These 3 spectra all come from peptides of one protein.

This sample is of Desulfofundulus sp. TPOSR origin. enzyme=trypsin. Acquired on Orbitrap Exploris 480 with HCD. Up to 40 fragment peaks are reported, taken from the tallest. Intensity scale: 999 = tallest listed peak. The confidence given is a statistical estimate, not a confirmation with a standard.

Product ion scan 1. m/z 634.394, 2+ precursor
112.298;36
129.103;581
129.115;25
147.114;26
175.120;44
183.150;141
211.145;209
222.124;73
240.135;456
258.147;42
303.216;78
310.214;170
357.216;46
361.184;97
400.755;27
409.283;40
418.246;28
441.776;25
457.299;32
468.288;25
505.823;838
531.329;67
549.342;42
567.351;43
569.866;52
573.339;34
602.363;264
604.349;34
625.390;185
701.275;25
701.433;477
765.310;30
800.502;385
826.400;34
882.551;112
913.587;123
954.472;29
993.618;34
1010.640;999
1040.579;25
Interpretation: EKPLVVALDRK - very high
Annotation:
1010.640,y9+
505.823,y9++
129.103,y1-H2O+
701.433,y6+
240.135,b2-H2O+
800.502,y7+
602.363,y5+
211.145,int. PL
625.390,precursor-H2O++
310.214,int. PLV
183.150,int. PL-CO
913.587,y8+
303.216,y2+
531.329,y4+
569.866,y10++
567.351,b5+
549.342,b5-H2O+
258.147,b2+
409.283,int. PLVV
993.618,y9-NH3+
457.299,y8++
418.246,y3+
400.755,y7++
147.114,y1+
129.115,immonium R
468.288,b4+

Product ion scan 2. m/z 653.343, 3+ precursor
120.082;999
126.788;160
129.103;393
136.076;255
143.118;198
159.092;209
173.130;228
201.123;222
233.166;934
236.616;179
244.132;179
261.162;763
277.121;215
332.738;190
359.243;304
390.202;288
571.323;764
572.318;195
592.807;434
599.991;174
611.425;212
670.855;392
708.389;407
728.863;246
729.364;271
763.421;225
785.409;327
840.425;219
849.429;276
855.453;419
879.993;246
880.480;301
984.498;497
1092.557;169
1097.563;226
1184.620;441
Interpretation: LFELDGVSLEFHPDALR - very high
Annotation:
120.082,immonium F
233.166,a2+
571.323,y5+
261.162,b2+
984.498,y8+
1184.620,y10+
592.807,y10++
855.453,y7+
708.389,y6+
670.855,y12++
359.243,y3+
390.202,b3+
849.429,y15++
173.130,int. SL-CO
1097.563,y9+
201.123,int. SL
840.425,y15-H2O++
277.121,int. FE
244.132,int. GVS

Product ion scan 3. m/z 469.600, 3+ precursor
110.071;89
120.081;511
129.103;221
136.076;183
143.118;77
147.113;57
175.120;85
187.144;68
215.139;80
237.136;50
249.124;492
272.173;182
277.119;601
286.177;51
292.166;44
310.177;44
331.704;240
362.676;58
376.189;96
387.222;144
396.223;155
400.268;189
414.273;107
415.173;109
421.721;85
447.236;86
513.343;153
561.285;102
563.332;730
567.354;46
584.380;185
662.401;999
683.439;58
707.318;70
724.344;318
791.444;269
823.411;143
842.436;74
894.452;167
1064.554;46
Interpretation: KTLAVAVYNHYK - very high
Annotation:
724.344,y5+
129.103,y1-H2O+
584.380,b6+
136.076,immonium Y
894.452,y7+
513.343,b5+
823.411,y6+
415.173,int. YNH
414.273,b4+
561.285,y4+
110.071,immonium H
447.236,y3+
707.318,y5-NH3+
362.676,y5++
147.113,y1+
286.177,int. TLA
567.354,b6-NH3+
1064.554,y9+
292.166,y2-H2O+
310.177,y2+

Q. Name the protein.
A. ATP-dependent Clp protease ATP-binding subunit ClpX (clpX, A0A1M6IYF7, Desulfofundulus thermosubterraneus).

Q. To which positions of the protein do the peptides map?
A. KTLAVAVYNHYK (80-91), LFELDGVSLEFHPDALR (332-348), EKPLVVALDRK (399-409).

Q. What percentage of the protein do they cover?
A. 10% of the sequence (40 out of 416 residues).